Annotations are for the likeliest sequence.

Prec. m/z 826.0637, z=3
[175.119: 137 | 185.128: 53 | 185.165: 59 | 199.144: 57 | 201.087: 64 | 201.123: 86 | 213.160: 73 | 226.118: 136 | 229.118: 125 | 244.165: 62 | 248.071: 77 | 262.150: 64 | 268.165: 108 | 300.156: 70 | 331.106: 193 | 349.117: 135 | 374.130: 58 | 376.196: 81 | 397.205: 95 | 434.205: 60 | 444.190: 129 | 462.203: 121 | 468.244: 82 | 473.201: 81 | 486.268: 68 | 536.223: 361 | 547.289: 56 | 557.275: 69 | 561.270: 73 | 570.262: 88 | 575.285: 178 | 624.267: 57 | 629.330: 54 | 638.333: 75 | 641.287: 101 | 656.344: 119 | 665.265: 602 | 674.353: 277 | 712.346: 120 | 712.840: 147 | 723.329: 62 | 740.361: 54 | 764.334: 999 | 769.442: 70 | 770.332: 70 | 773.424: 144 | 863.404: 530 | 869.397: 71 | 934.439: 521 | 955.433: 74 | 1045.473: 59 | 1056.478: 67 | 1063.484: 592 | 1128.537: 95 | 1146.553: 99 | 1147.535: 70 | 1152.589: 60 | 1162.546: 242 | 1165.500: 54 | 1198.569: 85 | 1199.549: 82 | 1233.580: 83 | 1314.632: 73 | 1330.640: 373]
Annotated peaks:
175.119  y1 +R
262.150  y2 +S
376.196  y3 +N
536.223  y4 +C[+57.0215]
665.265  y5 +E
764.334  y6 +V
863.404  y7 +V
934.439  y8 +A
1063.484  y9 +E
1162.546  y10 +V
1233.580  y11 +A
1330.640  y12 +P
248.071  b2 +C[+57.0215]S
349.117  b3 +T
462.203  b4 +L
575.285  b5 +L
674.353  b6 +V
773.424  b7 +V
1146.553  b11
1314.632  b13 +PA
1045.473  y9-H2O
331.106  b3-H2O
444.190  b4-H2O
557.275  b5-H2O
656.344  b6-H2O
1128.537  b11-H2O
434.205  a4
547.289  a5
185.165  internal LV-CO
199.144  internal VV
201.087  internal EA
201.123  internal VE-CO
213.160  internal LV
229.118  internal VE
268.165  internal PAV
300.156  internal AVE
374.130  internal GDNS
397.205  internal PAVE
468.244  internal PAVEA
Sequence: C[+57.0215]STLLVVGDNSPAVEAVVEC[+57.0215]NSR - secure
Modifications: carbamidomethylation on C1 and carbamidomethylation on C20; Elemental formula: C101H170N30O38S2; Explained intensity: 79%; Protein's organism: Mus musculus; Observed mass: 2475.169 Da; Residues the ladder does not order: C1-S2, G8-S11

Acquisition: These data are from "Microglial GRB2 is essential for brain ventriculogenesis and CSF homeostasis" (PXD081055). Species of origin: Mus musculus. For digestion, trypsin was used. Recorded with HCD fragmentation (instrument: Q Exactive Plus).